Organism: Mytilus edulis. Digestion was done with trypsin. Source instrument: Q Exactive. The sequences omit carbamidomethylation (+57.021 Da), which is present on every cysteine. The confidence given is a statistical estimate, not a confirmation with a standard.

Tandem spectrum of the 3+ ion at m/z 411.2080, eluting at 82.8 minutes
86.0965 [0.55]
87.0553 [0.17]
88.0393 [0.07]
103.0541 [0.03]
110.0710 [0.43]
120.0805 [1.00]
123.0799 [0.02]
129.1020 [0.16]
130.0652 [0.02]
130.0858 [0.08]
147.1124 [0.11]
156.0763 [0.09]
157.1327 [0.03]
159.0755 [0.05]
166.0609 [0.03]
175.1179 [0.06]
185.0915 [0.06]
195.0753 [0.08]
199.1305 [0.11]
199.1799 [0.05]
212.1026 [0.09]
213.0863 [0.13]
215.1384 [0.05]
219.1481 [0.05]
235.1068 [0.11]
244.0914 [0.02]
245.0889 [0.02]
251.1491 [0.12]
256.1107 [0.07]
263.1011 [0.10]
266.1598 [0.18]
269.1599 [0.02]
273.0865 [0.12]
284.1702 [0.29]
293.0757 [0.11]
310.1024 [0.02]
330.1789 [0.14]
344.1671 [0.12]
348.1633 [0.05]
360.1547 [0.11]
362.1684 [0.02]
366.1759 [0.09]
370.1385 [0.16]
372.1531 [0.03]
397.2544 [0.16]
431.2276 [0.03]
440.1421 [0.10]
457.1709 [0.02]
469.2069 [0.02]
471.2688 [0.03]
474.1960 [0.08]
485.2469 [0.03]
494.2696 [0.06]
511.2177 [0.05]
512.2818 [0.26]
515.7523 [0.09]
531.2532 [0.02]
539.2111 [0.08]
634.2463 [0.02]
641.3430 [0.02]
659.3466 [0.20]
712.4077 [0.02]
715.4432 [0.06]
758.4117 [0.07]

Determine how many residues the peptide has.
10 residues in total.

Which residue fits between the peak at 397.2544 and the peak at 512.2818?
The gap amounts to 115.0274; the matching residue is aspartate (D) at residue mass 115.0269.

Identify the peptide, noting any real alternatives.
1. NPDFVFDIHK (99%)

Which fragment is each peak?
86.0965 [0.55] L/I immonium
87.0553 [0.17] a1
88.0393 [0.07] D immonium
103.0541 [0.03] unassigned
110.0710 [0.43] H immonium
120.0805 [1.00] F immonium
123.0799 [0.02] unassigned
129.1020 [0.16] y1-H2O
130.0652 [0.02] unassigned
130.0858 [0.08] y1-NH3
147.1124 [0.11] y1
156.0763 [0.09] unassigned
157.1327 [0.03] unassigned
159.0755 [0.05] unassigned
166.0609 [0.03] unassigned
175.1179 [0.06] unassigned
185.0915 [0.06] internal PD-CO
195.0753 [0.08] b2-NH3
199.1305 [0.11] y3++
199.1799 [0.05] unassigned
212.1026 [0.09] b2
213.0863 [0.13] internal PD
215.1384 [0.05] unassigned
219.1481 [0.05] unassigned
235.1068 [0.11] internal DF-CO
244.0914 [0.02] unassigned
245.0889 [0.02] unassigned
251.1491 [0.12] internal IH
256.1107 [0.07] unassigned
263.1011 [0.10] internal DF
266.1598 [0.18] y2-H2O
269.1599 [0.02] unassigned
273.0865 [0.12] unassigned
284.1702 [0.29] y2
293.0757 [0.11] unassigned
310.1024 [0.02] b3-NH3
330.1789 [0.14] y5++
344.1671 [0.12] unassigned
348.1633 [0.05] unassigned
360.1547 [0.11] internal PDF
362.1684 [0.02] internal DFV
366.1759 [0.09] internal DIH
370.1385 [0.16] unassigned
372.1531 [0.03] unassigned
397.2544 [0.16] y3
431.2276 [0.03] unassigned
440.1421 [0.10] unassigned
457.1709 [0.02] b4-NH3
469.2069 [0.02] unassigned
471.2688 [0.03] unassigned
474.1960 [0.08] b4
485.2469 [0.03] unassigned
494.2696 [0.06] y4-H2O
511.2177 [0.05] unassigned
512.2818 [0.26] y4
515.7523 [0.09] unassigned
531.2532 [0.02] unassigned
539.2111 [0.08] unassigned
634.2463 [0.02] unassigned
641.3430 [0.02] y5-H2O
659.3466 [0.20] y5
712.4077 [0.02] unassigned
715.4432 [0.06] unassigned
758.4117 [0.07] y6

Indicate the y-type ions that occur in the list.
y1, y2, y3, y4, y5 and y6.

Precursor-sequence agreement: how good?
With a calculated m/z of 411.2084, the error comes to -0.9 ppm.